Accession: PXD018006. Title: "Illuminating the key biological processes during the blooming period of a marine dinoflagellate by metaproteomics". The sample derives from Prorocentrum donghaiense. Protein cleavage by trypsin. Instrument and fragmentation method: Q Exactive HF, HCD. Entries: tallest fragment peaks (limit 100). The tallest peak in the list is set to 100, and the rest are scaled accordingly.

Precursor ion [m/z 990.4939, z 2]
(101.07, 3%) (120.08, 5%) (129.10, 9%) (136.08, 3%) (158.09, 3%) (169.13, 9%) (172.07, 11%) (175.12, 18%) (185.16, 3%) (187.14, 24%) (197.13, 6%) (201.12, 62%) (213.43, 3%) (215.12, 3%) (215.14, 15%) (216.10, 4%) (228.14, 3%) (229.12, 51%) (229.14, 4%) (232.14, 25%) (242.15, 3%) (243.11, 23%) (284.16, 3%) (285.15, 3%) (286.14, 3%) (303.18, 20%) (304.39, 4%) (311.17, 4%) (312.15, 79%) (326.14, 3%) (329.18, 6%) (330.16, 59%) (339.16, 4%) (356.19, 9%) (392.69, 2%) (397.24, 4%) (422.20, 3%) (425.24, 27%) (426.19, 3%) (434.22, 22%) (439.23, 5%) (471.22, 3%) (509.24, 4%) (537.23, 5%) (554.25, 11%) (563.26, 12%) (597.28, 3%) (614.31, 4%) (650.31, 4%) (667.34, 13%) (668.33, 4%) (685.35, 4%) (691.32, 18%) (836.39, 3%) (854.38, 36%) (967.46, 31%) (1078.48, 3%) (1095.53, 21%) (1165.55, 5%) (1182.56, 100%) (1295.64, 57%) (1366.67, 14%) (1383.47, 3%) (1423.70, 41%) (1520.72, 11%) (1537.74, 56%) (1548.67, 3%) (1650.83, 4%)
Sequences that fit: {"DITINGAISQLYQEMAGR": "99%"}
PTMs: none | Elemental formula: C84H138N24O29S | Calculated monoisotopic mass: 1978.9782 Da | Error: -2.5 ppm | Share of listed intensity explained: 88% | Cleavages seen: 16 of 17 | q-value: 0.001 | Neutral mass: 1978.973 Da
Ion assignments: immonium Q (101.07), immonium Y (136.08), y1-NH3+ (158.09), internal NG (172.07), y1+ (175.12), internal IT-CO (187.14), internal IT-H2O (197.13), a2+ (201.12), y2-NH3+ (215.12), internal IT (215.14), internal SQ (216.10), internal IN (228.14), b2+ (229.12), y2+ (232.14), internal QL (242.15), internal NGA (243.11), internal ING (285.15), y3+ (303.18), internal TIN-H2O (311.17), b3-H2O+ (312.15), internal TIN (329.18), b3+ (330.16), b4-H2O+ (425.24), y4+ (434.22), y5+ (563.26), b6-NH3+ (597.28), b6+ (614.31), b7-H2O+ (667.34), b7-NH3+ (668.33), b7+ (685.35), y6+ (691.32), y7+ (854.38), y8+ (967.46), y9+ (1095.53), y10+ (1182.56), y11+ (1295.64), y12+ (1366.67), y13+ (1423.70), y14-NH3+ (1520.72), y14+ (1537.74), y15+ (1650.83)